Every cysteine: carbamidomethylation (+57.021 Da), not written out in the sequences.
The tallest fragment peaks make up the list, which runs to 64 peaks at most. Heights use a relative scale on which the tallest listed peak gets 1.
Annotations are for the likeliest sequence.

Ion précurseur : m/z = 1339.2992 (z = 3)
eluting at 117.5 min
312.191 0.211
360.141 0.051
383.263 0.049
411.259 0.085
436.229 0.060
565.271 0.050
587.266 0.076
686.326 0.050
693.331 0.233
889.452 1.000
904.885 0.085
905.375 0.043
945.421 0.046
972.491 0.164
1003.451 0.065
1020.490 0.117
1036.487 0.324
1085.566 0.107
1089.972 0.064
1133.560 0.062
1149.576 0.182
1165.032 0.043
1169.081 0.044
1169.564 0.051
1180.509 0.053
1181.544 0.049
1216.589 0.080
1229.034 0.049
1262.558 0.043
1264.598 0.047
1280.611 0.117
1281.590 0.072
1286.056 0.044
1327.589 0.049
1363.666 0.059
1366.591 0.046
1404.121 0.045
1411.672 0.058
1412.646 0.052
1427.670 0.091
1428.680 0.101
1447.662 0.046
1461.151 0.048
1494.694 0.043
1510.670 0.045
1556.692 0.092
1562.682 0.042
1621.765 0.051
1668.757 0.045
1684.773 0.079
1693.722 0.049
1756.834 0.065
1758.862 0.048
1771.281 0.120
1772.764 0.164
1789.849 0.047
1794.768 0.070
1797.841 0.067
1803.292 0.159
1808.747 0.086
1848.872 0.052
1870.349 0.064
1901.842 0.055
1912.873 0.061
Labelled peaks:
y3+ +NFR: 436.229
y4+ +E: 565.271
y6+ +GA: 693.331
y8+ +PV: 889.452
y9+ +M[+15.9949]: 1036.487
y10+ +I: 1149.576
y11+ +M: 1280.611
y12+ +F: 1427.670
y14+ +QE: 1684.773
y15+ +I: 1797.841
y16+ +D: 1912.873
y32++: 1803.292
b3+ +TLP: 312.191
b4+ +V: 411.259
y9-CH4SO+: 972.491
y10-CH4SO+: 1085.566
y24-NH3++: 1366.591
a4+: 383.263
PMM internal: 360.141
PMMNI internal: 587.266
y12+ isotope: 1428.680
Ranking: {"TLPVPMMNIVNGGEHADNNVDIQEFMIM[+15.9949]PVGAENFR": "80%", "TLPVPMMNIVNGGEHADNNVDIQEFM[+15.9949]IMPVGAENFR": "10%"}
The site of the modification is ambiguous.
Neutral mass: 4014.876 Da

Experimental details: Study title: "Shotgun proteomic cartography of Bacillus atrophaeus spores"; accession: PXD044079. Sampled organism(s): Bacillus atrophaeus ATCC 9372. Proteins were subjected to digestion with trypsin. Run on Q Exactive HF.